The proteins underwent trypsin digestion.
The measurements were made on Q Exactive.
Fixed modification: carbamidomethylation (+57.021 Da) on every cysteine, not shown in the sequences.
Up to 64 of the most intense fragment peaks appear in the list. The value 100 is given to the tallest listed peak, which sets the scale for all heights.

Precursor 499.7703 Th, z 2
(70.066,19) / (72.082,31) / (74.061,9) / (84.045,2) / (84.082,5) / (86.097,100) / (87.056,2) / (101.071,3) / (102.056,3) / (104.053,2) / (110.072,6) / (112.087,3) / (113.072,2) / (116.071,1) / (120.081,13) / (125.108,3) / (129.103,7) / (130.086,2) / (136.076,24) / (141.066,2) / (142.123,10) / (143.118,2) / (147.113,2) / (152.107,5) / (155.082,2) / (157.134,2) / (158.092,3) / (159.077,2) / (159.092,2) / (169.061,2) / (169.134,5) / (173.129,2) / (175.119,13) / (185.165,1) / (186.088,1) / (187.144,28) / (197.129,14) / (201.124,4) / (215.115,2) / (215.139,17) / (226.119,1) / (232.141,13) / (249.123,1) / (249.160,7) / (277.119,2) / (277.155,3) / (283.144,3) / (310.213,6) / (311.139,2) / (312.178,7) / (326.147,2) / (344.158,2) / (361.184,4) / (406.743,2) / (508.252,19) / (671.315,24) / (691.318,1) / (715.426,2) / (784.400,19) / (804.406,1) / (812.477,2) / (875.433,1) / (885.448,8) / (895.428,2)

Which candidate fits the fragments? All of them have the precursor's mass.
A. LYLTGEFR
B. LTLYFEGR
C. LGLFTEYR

LTLYFEGR, choice B. Matches among the b and y ions: 4 for A, 8 for B and 2 for C.

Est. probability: 99%
Assigned peaks: T immonium at 74.061, E-H2O immonium at 84.045, L/I immonium at 86.097, E immonium at 102.056, R-NH3 immonium at 112.087, F immonium at 120.081, Y immonium at 136.076, y1-NH3 at 158.092, y1 at 175.119, a2 at 187.144, b2-H2O at 197.129, y2-NH3 at 215.115, b2 at 215.139, y2 at 232.141, int(FE-CO) at 249.123, int(LY-CO) at 249.160, int(FE) at 277.119, int(LY) at 277.155, int(YF-CO) at 283.144, b3-H2O at 310.213, int(YF) at 311.139, y3-NH3 at 344.158, y3 at 361.184, y4 at 508.252, y5 at 671.315, y6 at 784.400, y7 at 885.448